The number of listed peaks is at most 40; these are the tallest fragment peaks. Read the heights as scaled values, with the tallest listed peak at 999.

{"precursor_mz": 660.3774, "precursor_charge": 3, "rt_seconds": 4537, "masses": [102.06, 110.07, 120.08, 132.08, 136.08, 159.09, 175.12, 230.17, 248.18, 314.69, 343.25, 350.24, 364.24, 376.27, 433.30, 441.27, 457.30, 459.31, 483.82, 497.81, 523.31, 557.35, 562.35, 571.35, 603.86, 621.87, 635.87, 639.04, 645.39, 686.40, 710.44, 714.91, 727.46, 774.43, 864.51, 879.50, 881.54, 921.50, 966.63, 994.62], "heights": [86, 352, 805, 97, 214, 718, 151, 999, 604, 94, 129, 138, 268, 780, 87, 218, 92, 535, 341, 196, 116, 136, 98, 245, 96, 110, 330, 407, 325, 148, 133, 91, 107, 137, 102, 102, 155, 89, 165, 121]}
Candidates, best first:
1. [TMT6plex]-IRVEPGIFEWM[Oxidation]K[TMT6plex], 0.99
Mods: a TMT 6/10/11-plex tag on the N-terminus, oxidation on M11 and a TMT 6/10/11-plex tag on K12; Elemental formula: C87[13C]8H149N19[15N]2O22S; Explained intensity: 71%; Bonds covered: 8 of 11; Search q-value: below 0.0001; Protein's organism: Mus musculus; Measured neutral mass: 1978.110 Da; Order not fixed by the main ion series: R2-E4, P5-G6
Fragment annotation: 376.27 y1 | 523.31 y2 | 343.25 b1 | 727.46 b4 | 364.24 b4++ | 881.54 b6 | 441.27 b6++ | 994.62 b7 | 497.81 b7++ | 571.35 b8++ | 635.87 b9++ | 459.31 y2-CH4SO | 645.39 y3-CH4SO | 774.43 y4-CH4SO | 921.50 y5-CH4SO | 710.44 b4-NH3 | 864.51 b6-NH3 | 966.63 a7 | 639.04 precursor-CH4SO+++ | 102.06 imm E | 120.08 imm F | 159.09 imm W | 230.17 tag ion

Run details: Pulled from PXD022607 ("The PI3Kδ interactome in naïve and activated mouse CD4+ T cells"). Sample source (organism): Mus musculus. Sample details: material: CD4+ T cell blasts; extract: streptavidin affinity purification; mixed: p110δ-AviTag vs control pull-down, unstimulated vs TCR-stimulated. Peptides were generated by digestion with trypsin. Note that the data were acquired on Q Exactive Plus with HCD fragmentation.